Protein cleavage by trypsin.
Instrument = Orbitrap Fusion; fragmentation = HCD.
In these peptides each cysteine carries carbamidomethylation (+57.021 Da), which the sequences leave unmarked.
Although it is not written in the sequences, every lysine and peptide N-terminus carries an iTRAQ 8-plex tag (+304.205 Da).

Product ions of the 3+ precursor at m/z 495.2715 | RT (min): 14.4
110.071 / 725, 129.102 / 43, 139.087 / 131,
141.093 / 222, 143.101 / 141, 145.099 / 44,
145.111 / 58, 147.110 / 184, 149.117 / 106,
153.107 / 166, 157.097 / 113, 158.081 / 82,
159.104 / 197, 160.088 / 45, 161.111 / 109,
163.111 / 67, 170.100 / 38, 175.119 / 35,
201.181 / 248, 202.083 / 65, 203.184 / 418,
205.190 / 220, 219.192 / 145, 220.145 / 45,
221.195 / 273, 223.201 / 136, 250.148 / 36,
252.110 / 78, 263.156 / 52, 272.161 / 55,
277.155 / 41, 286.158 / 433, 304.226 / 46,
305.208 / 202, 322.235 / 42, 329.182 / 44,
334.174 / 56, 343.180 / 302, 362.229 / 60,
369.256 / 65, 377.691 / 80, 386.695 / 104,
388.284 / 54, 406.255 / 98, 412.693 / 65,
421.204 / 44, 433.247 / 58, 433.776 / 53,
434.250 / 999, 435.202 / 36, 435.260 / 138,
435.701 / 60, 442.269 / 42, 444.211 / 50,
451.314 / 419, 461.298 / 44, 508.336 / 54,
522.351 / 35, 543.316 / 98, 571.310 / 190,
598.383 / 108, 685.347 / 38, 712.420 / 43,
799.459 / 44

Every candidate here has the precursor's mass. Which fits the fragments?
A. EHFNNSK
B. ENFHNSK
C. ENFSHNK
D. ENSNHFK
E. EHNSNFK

Candidate E. Matched b and y ions by option: 4 for A, 2 for B, 2 for C, 3 for D and 10 for E.

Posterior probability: 99%
Peak identities: 451.314 y1, 598.383 y2, 712.420 y3, 799.459 y4, 434.250 b1, 571.310 b2, 286.158 b2(2+), 685.347 b3, 343.180 b3(2+), 386.695 b4(2+), 277.155 b2-H2O(2+), 334.174 b3-H2O(2+), 377.691 b4-H2O(2+), 435.202 b5-NH3(2+), 406.255 a1, 543.316 a2, 110.071 imm(H), 305.208 tag ion